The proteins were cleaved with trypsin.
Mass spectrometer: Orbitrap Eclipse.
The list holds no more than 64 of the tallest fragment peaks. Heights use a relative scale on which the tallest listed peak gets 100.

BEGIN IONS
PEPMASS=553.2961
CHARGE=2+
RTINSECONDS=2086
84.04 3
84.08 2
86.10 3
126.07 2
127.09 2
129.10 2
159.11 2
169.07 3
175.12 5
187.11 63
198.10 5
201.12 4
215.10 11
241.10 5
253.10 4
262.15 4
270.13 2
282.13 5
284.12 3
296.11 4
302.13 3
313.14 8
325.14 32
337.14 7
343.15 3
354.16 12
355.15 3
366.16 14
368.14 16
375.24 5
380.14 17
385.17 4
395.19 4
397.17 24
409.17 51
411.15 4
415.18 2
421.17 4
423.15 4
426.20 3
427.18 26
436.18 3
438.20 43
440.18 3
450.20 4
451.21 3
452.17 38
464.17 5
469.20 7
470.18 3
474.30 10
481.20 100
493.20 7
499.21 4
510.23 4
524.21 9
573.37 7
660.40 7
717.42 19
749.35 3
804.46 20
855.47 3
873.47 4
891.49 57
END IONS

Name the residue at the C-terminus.
Arginine [R].

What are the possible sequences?
1. DVSSGSVVISR (confidence 99%)

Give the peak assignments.
175.12 y1
262.15 y2
375.24 y3
474.30 y4
573.37 y5
660.40 y6
717.42 y7
804.46 y8
891.49 y9
215.10 b2
302.13 b3
284.12 b3-H2O
187.11 a2
86.10 immonium L/I

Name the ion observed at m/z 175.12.
At m/z 175.12: y1, corresponding to the last residue (R), charge 1+.

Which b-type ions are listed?
b2 and b3.

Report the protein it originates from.
proline--tRNA ligase (KIW84_051556, A0A9D4WMC7, Pisum sativum), residues 444 to 454.